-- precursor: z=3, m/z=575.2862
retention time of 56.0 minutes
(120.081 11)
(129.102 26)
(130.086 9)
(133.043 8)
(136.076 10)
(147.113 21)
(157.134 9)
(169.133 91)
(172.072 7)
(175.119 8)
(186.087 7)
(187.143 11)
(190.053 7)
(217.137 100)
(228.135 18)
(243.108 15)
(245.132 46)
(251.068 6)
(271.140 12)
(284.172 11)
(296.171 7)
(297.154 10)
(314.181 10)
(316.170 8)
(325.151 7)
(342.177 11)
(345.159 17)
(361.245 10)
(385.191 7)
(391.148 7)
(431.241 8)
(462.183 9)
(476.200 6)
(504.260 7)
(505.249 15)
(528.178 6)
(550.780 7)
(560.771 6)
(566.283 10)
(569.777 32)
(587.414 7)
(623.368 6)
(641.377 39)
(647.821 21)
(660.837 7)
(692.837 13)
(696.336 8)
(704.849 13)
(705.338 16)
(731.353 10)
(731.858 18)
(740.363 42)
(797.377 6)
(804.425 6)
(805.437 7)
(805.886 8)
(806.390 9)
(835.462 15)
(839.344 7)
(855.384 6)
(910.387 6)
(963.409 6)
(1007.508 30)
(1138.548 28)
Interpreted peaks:
Imm-F 120.081
y1-H2O 129.102
y1-NH3 130.086
y1 147.113
int NG 172.072
int AN 186.087
a2 217.137
int ANG 243.108
b2 245.132
int NGV 271.140
y2 284.172
b3 316.170
int ANGV 342.177
int GVMG 345.159
y3 431.241
y9²⁺ 504.260
y10-H2O²⁺ 560.771
y10²⁺ 569.777
y5 641.377
y12²⁺ 647.821
y13-NH3²⁺ 696.336
y13²⁺ 704.849
y14-H2O²⁺ 731.353
y14-NH3²⁺ 731.858
y14²⁺ 740.363
y15-NH3²⁺ 797.377
y15²⁺ 805.886
y15²⁺+i 806.390
y7 835.462
y9 1007.508
y10 1138.548
Shortlist:
* LMANGVMGDGHPLFHK (very high)
Elemental formula: C76H118N22O20S2
Theoretical neutral mass: 1722.8334 Da
Share of listed intensity explained: 62%
Source protein: Chromodomain-helicase-DNA-binding protein 8 (CHD8, Q9HCK8)
Neutral mass: 1722.837 Da
Residues whose order the peaks leave open: G5-V6, G8-D9, G10-H11, P12-L13

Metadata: The analysed material came from Homo sapiens. The sample: strain: U2OS; treatment: hydroxyurea; time: 24 h; extract: His10-SUMO-2 conjugate purification (denaturing). Proteolysis: trypsin. Which fragmentation method? HCD.